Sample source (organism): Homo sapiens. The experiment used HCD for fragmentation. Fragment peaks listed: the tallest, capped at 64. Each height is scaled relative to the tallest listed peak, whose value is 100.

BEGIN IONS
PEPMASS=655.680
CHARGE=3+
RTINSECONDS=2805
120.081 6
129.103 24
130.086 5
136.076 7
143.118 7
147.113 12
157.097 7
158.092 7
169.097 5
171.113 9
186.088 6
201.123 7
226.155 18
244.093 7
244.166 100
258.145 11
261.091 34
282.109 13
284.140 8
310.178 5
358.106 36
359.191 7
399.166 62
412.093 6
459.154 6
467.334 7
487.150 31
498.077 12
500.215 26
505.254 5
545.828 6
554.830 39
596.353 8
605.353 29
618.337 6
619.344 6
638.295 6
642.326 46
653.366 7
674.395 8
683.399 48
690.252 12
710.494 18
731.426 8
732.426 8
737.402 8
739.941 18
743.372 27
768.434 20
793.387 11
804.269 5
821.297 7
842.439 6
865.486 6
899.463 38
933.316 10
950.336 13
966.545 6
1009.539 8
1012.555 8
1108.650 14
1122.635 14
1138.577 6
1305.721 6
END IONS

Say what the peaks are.
y1 +K 147.113 | y2 +P 244.166 | y6 710.494 | y9 +PWD 1108.650 | y9(2+) 554.830 | y10(2+) +T 605.353 | y12(2+) +GV 683.399 | y13(2+) +I 739.941 | b3 +(-17.03)-QDM 358.106 | b4 +E 487.150 | y1-H2O 129.103 | y1-NH3 130.086 | y2-H2O 226.155 | y4-H2O 467.334 | y9-H2O(2+) 545.828 | y10-H2O(2+) 596.353 | y12-H2O(2+) 674.395 | y13-NH3(2+) 731.426 | a4 459.154 | int GVT 258.145 | int PWD 399.166 | int TPWD 500.215

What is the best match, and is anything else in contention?
#1 (-17.03)-QDMEIGVTPWDPKKIPK | 0.99